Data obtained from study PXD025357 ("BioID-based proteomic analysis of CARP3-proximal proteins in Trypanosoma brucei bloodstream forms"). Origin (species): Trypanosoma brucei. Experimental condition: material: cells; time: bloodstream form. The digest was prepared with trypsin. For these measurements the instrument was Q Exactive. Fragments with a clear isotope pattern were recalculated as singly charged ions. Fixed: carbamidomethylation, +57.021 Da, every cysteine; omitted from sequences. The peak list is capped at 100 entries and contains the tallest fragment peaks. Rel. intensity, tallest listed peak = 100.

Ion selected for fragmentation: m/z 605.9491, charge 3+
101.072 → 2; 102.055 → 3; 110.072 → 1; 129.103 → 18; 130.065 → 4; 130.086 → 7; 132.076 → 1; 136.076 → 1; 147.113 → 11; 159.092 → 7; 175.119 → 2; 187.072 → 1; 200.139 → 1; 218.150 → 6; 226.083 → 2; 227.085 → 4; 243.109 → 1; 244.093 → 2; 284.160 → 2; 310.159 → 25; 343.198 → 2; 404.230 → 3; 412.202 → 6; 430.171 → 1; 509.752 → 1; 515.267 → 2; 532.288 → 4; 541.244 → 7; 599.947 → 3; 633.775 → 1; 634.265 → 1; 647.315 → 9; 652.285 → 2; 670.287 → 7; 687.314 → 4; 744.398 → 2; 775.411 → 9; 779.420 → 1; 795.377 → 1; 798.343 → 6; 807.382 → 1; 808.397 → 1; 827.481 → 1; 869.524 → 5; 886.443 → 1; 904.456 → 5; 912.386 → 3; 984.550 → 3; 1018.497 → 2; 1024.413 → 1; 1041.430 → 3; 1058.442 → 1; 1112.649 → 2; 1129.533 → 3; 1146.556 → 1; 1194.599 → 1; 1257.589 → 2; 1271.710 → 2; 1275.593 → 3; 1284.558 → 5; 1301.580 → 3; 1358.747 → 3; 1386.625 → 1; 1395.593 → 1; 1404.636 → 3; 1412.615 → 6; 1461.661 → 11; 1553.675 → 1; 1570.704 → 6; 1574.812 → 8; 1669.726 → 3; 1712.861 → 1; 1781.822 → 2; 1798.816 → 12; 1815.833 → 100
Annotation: 101.072 = imm(Q), 102.055 = imm(E), 129.103 = y1-H2O, 130.086 = y1-NH3, 147.113 = y1, 159.092 = imm(W), 200.139 = y2-H2O, 218.150 = y2, 404.230 = y3, 412.202 = b2, 430.171 = internal DQW, 509.752 = y8(2+), 515.267 = y4-NH3, 532.288 = y4, 541.244 = b3, 599.947 = precursor-H2O(3+), 633.775 = b9-H2O(2+), 634.265 = b9-NH3(2+), 647.315 = y5, 670.287 = b4, 775.411 = y6, 798.343 = b5, 886.443 = y7-H2O, 904.456 = y7, 912.386 = b6, 1018.497 = y8, 1024.413 = b7-NH3, 1041.430 = b7, 1129.533 = y9-NH3, 1146.556 = y9, 1257.589 = y10-H2O, 1275.593 = y10, 1284.558 = b9, 1386.625 = y11-H2O, 1395.593 = b10-NH3, 1404.636 = y11, 1412.615 = b10, 1461.661 = y12, 1669.726 = b12, 1815.833 = precursor
What it could be: {"K[+226.0776]GEEQNEKDQWAK": "leaning"}